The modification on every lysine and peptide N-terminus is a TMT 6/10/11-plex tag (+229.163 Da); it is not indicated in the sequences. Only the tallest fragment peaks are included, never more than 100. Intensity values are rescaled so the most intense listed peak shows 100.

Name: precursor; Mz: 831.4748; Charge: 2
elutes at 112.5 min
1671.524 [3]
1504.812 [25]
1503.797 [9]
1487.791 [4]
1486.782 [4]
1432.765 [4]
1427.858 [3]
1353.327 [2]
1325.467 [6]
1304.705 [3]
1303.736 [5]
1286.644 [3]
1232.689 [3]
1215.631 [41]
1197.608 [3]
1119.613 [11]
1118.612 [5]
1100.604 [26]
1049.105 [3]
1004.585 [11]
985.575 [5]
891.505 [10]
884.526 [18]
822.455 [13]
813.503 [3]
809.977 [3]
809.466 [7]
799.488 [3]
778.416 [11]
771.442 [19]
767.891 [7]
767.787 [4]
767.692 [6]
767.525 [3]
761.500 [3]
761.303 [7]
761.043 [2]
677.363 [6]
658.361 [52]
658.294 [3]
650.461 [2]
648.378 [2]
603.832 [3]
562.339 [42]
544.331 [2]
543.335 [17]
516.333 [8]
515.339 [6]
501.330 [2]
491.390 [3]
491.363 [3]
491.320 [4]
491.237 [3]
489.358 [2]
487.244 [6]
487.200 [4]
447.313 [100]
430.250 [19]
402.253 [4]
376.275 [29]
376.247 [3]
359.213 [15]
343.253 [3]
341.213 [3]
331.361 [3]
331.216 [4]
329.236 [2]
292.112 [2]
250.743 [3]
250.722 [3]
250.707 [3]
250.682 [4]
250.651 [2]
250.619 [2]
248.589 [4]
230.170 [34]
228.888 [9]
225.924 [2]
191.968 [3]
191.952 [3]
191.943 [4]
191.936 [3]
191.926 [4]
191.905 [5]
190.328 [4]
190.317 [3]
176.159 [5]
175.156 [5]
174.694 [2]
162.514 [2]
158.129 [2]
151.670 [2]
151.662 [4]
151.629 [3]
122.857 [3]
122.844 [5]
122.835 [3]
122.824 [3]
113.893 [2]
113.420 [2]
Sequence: EAIDIITDN[Deamidated]AK (firm)
Modifications: deamidation on N9; Monoisotopic mass: 1660.9289 Da; Precursor error: +3.7 ppm; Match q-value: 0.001; From protein: Trigger factor (tig, A0AAP8LX14); Organism: Lacticaseibacillus rhamnosus; Measured neutral mass: 1660.935 Da; Residues whose order the peaks leave open: none
Annotation: y2 (447.313), b4 (658.361), y3 (562.339), b9 (1215.631), whole tag (230.170), y1 (376.275), b8 (1100.604), b2 (430.250), b5 (771.442), b6 (884.526), b3 (543.335), b1 (359.213), y8 (1119.613), y5 (778.416), y7 (1004.585), y6 (891.505), a3 (515.339), y4 (677.363), b7 (985.575), y10 (1303.736), a2 (402.253), a1 (331.216), b9-H2O (1197.608), y9 (1232.689), y3-H2O (544.331)

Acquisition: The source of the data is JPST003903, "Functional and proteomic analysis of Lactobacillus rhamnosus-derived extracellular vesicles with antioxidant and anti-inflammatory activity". The sample was taken from Lacticaseibacillus rhamnosus. Sample details: strain: BS-Pro-8 (KCTC 15876BP); material: bacterial vesicles (extracellular vesicles and cell-derived vesicles, pooled); method: TMT 6-plex, nano-LC C18, Orbitrap Exploris 480; tmt channels: extracellular vesicles and cell-derived vesicles. Enzyme used for proteolysis: trypsin. Fragmentation used: HCD.